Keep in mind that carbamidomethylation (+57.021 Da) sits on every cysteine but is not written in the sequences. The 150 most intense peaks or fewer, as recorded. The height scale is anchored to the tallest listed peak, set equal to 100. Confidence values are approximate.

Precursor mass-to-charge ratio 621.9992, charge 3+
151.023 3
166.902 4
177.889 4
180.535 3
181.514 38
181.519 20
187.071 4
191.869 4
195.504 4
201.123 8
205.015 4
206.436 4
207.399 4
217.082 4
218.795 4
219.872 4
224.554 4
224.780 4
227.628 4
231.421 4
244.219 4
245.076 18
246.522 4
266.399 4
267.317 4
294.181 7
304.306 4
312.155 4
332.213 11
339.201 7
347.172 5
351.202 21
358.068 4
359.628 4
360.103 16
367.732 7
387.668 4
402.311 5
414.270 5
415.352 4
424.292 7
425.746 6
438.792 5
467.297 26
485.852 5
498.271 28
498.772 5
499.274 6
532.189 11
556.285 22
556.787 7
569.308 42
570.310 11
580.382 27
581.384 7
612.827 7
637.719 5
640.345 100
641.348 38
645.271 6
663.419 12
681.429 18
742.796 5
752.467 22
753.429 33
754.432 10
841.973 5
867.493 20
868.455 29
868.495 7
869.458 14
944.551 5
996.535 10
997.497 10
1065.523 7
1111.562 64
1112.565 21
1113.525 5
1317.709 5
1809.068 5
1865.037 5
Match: KGPALITADEDIAAFGFK (confidence 99%)
Formula: C86H134N20O26 | Theoretical neutral mass: 1862.9778 Da | Matched intensity: 72% | Bonds covered: 12 of 17 | From protein: Uncharacterized protein (CHLRE_12g513650v5, A8JHA7) | Residues: 8-25 | Measured neutral mass: 1862.976 Da | Order not shown by the fragments: K1-L5, F17-K18
Peak identities: 294.18 is y2; 351.20 is y3; 498.27 is y4; 569.31 is y5; 640.35 is y6; 753.43 is y7; 868.46 is y8; 997.50 is y9; 467.30 is b5; 580.38 is b6; 681.43 is b7; 752.47 is b8; 867.49 is b9; 996.54 is b10; 1111.56 is b11; 556.29 is b11++; 612.83 is b12++; 663.42 is b7-H2O; 332.21 is b7-H2O++; 367.73 is b8-H2O++; 187.07 is internal-AD; 217.08 is internal-DE-CO; 245.08 is internal-DE; 339.20 is internal-GPAL; 347.17 is internal-AAFG; 360.10 is internal-DED; 499.27 is y4 13C; 556.79 is b11++ 13C; 570.31 is y5 13C; 581.38 is b6 13C; 641.35 is y6 13C; 754.43 is y7 13C; 868.50 is b9 13C; 869.46 is y8 13C; 1112.57 is b11 13C

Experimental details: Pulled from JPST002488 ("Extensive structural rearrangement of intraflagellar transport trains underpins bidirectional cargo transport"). The sample was obtained from Chlamydomonas reinhardtii. The protease here was trypsin. Data were collected on Orbitrap Eclipse.